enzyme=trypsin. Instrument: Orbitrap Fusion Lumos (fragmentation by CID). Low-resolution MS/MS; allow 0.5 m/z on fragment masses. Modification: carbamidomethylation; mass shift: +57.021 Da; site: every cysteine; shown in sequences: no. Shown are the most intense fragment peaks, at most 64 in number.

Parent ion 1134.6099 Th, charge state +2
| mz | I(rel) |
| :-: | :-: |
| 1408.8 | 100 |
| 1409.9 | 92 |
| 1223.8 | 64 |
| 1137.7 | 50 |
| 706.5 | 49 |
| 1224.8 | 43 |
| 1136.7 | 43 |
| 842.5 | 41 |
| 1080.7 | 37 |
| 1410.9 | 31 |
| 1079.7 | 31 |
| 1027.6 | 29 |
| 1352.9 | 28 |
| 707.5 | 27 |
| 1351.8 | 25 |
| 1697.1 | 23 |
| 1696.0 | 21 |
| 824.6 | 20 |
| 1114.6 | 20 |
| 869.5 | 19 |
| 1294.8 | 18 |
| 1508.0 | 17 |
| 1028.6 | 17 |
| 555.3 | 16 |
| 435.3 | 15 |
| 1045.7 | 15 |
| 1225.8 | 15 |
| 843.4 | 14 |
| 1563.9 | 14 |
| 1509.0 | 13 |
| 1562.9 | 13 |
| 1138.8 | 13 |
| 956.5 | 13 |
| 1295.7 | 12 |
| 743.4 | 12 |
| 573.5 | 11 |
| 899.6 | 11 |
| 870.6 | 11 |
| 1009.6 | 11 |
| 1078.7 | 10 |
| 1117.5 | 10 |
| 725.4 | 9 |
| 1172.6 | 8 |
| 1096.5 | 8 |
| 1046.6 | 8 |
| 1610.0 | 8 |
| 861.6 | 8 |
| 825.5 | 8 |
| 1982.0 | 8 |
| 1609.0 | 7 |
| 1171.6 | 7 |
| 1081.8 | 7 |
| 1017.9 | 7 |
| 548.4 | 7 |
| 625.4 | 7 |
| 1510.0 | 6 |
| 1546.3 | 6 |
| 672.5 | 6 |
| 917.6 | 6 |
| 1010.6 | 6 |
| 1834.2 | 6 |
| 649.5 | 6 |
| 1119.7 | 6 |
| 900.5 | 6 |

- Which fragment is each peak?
  435.3 -> y3, 548.4 -> y4, 649.5 -> y5, 706.5 -> y6, 869.5 -> y7, 1079.7 -> y9, 1136.7 -> y10, 1223.8 -> y11, 1294.8 -> y12, 1351.8 -> y13, 1408.8 -> y14, 1508.0 -> y15, 1609.0 -> y16, 1696.0 -> y17, 573.5 -> b6, 917.6 -> b10, 1045.7 -> b12, 1562.9 -> b17, 1834.2 -> b20, 1119.7 -> y10-NH3, 555.3 -> b6-H2O, 743.4 -> b8-H2O, 842.5 -> b9-H2O, 899.6 -> b10-H2O, 956.5 -> b11-H2O, 1027.6 -> b12-H2O, 1114.6 -> b13-H2O, 1171.6 -> b14-H2O, 707.5 -> y6 13C, 843.4 -> b9-H2O 13C, 870.6 -> y7 13C, 1028.6 -> b12-H2O 13C, 1046.6 -> b12 13C, 1224.8 -> y11 13C, 1295.7 -> y12 13C, 1409.9 -> y14 13C, 1509.0 -> y15 13C, 1563.9 -> b17 13C, 1610.0 -> y16 13C, 1697.1 -> y17 13C

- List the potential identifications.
  - AGMTLVSTVGGASGPLYGTLFLR [very high, 99%]

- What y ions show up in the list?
  y3, y4, y5, y6, y7, y9, y10, y11, y12, y13, y14, y15, y16 and y17.

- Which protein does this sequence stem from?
  Dihydroxyacetone kinase (L860_09890, A0A9X5LSJ1), residues 72 to 94 (other genes whose proteins hold it: 2).

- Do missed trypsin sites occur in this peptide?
  Count: 0.